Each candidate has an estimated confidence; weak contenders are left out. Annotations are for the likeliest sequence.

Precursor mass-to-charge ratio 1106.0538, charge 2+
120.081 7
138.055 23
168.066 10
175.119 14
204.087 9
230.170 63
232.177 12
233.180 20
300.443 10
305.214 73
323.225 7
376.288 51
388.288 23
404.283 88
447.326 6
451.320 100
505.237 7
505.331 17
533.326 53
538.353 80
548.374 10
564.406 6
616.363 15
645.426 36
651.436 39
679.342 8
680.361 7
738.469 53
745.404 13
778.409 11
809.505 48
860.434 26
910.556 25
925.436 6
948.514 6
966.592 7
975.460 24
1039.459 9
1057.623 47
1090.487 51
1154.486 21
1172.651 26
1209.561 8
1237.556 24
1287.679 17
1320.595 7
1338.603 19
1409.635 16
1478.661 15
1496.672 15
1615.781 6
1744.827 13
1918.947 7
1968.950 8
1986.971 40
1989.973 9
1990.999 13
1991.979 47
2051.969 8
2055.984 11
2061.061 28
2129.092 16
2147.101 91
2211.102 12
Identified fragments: imm. F = 120.08, intact tag = 305.21, a1+ = 376.29, b1+ = 404.28, y1+ = 451.32, a2+ = 505.33, b2+ = 533.33, y2+ = 538.35, b3-CH4SO+ = 616.36, y3+ = 651.44, b3+ = 680.36, y4+ = 738.47, b4-CH4SO+ = 745.40, y5+ = 809.51, b5-CH4SO+ = 860.43, y6+ = 910.56, b6-CH4SO+ = 975.46, b6+ = 1039.46, y7+ = 1057.62, b7-CH4SO+ = 1090.49, b7+ = 1154.49, y8+ = 1172.65, b8-CH4SO+ = 1237.56, y9+ = 1287.68, b9-CH4SO+ = 1338.60, b10-CH4SO+ = 1409.64, b11-CH4SO+ = 1496.67, prec+ = 2211.10
Sequences that fit:
1) [TMTpro]-VEM[Oxidation]EDDDFTASLSK[TMTpro] (99%)
Elemental formula: C82[13C]14H153N17[15N]4O35S
Monoisotopic mass: 2210.0910 Da
Cleavages seen: 12 of 13
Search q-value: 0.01
Organism: Homo sapiens
Peptide ends: one end was not made by the enzyme
Order taken from the database: E4-D5

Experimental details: The specimen is from Homo sapiens. The peptides result from digestion with trypsin. Instrument for these spectra: Q Exactive HF-X. Fragment m/z values are singly charged equivalents where a charge could be assigned, and as recorded otherwise.